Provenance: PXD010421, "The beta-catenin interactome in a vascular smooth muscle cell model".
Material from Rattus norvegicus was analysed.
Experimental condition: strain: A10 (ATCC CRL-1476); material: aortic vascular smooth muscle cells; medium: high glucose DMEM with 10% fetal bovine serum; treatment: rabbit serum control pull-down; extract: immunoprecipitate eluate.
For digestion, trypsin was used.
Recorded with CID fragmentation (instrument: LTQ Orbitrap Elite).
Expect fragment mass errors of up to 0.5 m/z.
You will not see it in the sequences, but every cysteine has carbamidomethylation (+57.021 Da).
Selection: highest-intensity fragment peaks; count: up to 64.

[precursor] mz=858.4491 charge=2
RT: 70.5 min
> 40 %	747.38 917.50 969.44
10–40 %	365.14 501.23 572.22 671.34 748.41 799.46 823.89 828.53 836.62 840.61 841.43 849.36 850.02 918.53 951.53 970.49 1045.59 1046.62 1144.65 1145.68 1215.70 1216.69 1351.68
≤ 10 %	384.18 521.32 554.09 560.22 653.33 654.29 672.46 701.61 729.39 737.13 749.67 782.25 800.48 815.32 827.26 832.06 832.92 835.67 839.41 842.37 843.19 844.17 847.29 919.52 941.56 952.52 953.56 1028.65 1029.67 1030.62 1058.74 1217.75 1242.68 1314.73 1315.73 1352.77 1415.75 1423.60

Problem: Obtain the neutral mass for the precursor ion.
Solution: 1714.884 Da = 2 × (m/z − 1.00728).

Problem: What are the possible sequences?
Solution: DQSAVAVQGLPEGVAFK 99%

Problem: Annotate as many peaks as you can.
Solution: y(7)+ 747.38; y(9)+ 917.50; b(10)+ 969.44; y(10)+ 1045.59; y(12)+ 1215.70; y(7)+ 13C 748.41; b(7)+ 671.34; y(9)+ 13C 918.53; b(10)+ 13C 970.49; y(12)+ 13C 1216.69; y(10)+ 13C 1046.62; y(11)+ 1144.65; y(11)+ 13C 1145.68; b(8)+ 799.46; precursor-H2O++ 849.36; b(14)+ 1351.68; b(5)+ 501.23; b(6)+ 572.22; y(3)+ 365.14; b(10)-H2O+ 951.53; b(14)+ 13C 1352.77; y(15)++ 737.13; b(7)-NH3+ 654.29; b(7)+ 13C 672.46; y(13)+ 1314.73; b(8)+ 13C 800.48; b(7)-H2O+ 653.33; b(9)-NH3+ 839.41; b(4)-H2O+ 384.18; y(7)-H2O+ 729.39; y(13)+ 13C 1315.73; a(10)+ 941.56; y(5)+ 521.32

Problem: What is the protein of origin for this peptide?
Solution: General transcription factor II-I (Gtf2i, Q5U2Y1), residues 144 to 160.

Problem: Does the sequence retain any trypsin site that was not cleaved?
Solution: Zero missed sites.